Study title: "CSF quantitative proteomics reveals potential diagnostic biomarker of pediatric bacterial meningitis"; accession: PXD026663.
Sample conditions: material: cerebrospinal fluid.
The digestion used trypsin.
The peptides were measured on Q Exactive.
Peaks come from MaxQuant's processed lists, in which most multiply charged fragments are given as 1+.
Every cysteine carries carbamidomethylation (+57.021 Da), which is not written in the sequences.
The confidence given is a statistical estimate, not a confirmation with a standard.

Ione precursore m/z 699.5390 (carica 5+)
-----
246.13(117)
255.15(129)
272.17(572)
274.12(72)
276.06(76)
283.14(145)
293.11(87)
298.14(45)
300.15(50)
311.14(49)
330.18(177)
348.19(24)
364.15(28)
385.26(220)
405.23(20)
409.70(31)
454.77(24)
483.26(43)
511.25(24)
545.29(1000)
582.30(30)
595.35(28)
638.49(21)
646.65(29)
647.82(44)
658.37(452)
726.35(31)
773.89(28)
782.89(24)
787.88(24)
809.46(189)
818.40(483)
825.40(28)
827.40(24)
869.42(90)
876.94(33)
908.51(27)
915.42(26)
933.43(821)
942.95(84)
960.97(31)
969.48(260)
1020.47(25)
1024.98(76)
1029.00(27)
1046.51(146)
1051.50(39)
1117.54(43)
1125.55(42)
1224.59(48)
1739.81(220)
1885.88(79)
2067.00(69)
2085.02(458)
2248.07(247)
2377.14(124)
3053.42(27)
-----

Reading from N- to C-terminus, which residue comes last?
R = arginine.

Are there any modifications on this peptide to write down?
Nope.

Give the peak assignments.
mz,ion
545.29,y4
933.43,y7
272.17,y2
818.40,y6
2085.02,b18
658.37,y5
969.48,b17^2+
2248.07,b19
385.26,y3
330.18,b3-18
1046.51,y8
283.14,int(FY-28)
255.15,y2-17
2377.14,b20
246.13,int(CL-28)
293.11,int(YE)
276.06,int(DC)
274.12,int(CL)
2067.00,b18-18
300.15,int(LGE)
311.14,int(FY)
1224.59,b21^2+
1117.54,y9
1051.50,b9
409.70,y6^2+
960.97,b17-17^2+
582.30,b5
646.65,b17^3+
825.40,b7
364.15,int(YEA)
915.42,y7-18
348.19,b3
511.25,b4

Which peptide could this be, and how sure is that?
LSFYADKPETTKEQLGEFYEALDCLCIPR
Estimated probability: 99%

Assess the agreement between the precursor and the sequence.
The deviation from the calculated m/z of 699.5389 is +0.1 ppm.

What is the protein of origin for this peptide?
Alpha-1-acid glycoprotein 2 (ORM2, P19652), residues 142 to 170.

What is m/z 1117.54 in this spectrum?
m/z 1117.54 is assigned as y9, that is, the last 9 residues (ALDCLCIPR), charge 1+.

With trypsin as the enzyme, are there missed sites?
Yes, 1; the enzyme did not cut after K12.